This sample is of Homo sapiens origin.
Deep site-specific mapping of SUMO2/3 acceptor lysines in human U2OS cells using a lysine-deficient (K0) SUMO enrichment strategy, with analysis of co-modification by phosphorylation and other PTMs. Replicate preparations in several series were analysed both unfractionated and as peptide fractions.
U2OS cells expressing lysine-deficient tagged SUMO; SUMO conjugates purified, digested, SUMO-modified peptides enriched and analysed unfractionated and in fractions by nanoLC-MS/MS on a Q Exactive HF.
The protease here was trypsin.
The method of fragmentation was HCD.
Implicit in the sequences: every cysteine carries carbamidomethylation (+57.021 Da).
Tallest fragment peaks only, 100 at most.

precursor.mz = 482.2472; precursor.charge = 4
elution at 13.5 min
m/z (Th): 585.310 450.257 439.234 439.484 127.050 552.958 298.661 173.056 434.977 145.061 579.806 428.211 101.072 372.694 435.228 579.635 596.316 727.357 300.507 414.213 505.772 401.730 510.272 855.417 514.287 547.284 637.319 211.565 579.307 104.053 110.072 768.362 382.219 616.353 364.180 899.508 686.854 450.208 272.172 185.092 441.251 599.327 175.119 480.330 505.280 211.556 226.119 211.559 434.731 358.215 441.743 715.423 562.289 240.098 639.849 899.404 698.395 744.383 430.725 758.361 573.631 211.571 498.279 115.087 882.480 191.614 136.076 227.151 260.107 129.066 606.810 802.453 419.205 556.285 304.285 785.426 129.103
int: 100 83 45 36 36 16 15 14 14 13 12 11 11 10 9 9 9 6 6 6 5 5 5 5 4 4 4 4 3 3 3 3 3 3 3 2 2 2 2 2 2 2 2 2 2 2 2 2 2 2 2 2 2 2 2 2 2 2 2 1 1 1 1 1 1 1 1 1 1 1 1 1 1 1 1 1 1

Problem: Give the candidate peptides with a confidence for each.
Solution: GDPQRVDMQPSVTSRPR
Estimated confidence: 99%

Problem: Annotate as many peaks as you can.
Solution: 175.119: y1; 272.172: y2; 616.353: y5; 715.423: y6; 358.215: y6^2; 802.453: y7; 401.730: y7^2; 899.508: y8; 450.257: y8^2; 300.507: y8^3; 514.287: y9^2; 579.806: y10^2; 637.319: y11^2; 686.854: y12^2; 510.272: y13^3; 552.958: y14^3; 585.310: y15^3; 439.234: y15^4; 173.056: b2; 768.362: b7; 899.404: b8; 450.208: b8^2; 498.279: y4-NH3; 599.327: y5-NH3; 698.395: y6-NH3; 785.426: y7-NH3; 882.480: y8-NH3; 441.251: y8-H2O^2; 441.743: y8-NH3^2; 505.280: y9-H2O^2; 505.772: y9-NH3^2; 145.061: a2; 185.092: internal PS; 226.119: internal PQ; 260.107: internal MQ; 382.219: internal PQR; 596.316: internal PQRVD; 727.357: internal PQRVDM; 101.072: immonium Q; 104.053: immonium M; 439.484: y15^4 iso1